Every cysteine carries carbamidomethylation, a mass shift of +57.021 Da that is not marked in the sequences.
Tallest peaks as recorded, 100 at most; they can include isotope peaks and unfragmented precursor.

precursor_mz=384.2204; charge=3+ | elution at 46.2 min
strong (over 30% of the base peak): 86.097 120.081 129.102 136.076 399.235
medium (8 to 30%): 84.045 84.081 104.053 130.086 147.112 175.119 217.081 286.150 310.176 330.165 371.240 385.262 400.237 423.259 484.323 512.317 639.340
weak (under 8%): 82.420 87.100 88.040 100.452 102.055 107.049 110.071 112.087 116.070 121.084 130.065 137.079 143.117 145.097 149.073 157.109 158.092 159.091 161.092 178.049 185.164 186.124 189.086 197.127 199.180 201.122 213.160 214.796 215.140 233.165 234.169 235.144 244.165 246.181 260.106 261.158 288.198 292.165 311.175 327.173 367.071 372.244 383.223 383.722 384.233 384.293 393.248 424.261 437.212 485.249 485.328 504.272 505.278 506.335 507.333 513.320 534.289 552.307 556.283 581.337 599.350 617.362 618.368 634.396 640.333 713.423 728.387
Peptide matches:
1. RELLSELYK (0.99)
Modifications: none; Monoisotopic mass: 1149.6394 Da; Precursor error: -0.0 ppm; Intensity explained: 68%; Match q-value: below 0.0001; Source protein: TATA-binding protein interacting (TIP20) domain-containing protein (A0A7M7G789); Organism: Nasonia vitripennis; Measured neutral mass: 1149.639 Da; Order not shown by the fragments: R1-E2
Peaks accounted for:
84.045 imm. E-H2O
84.081 imm. K-NH3
86.097 imm. L/I
87.100 imm. L/I isotope
102.055 imm. E
112.087 imm. R-NH3
129.102 y1-H2O
130.086 y1-NH3
136.076 imm. Y
137.079 imm. Y isotope
147.112 y1
189.086 SE-CO internal
201.122 LS internal
217.081 SE internal
286.150 b2
292.165 y2-H2O
310.176 y2
330.165 LSE internal
371.240 a3
372.244 a3 isotope
399.235 b3
400.237 b3 isotope
423.259 y3
424.261 y3 isotope
484.323 a4
485.328 a4 isotope
512.317 b4
513.320 b4 isotope
534.289 y4-H2O
552.307 y4
581.337 b5-H2O
599.350 b5
639.340 y5
728.387 b6

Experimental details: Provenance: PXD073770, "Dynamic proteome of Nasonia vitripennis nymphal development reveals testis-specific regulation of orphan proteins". Organism of origin: Nasonia vitripennis. Proteins were subjected to digestion with trypsin. Measurements were performed with Q Exactive HF as the instrument.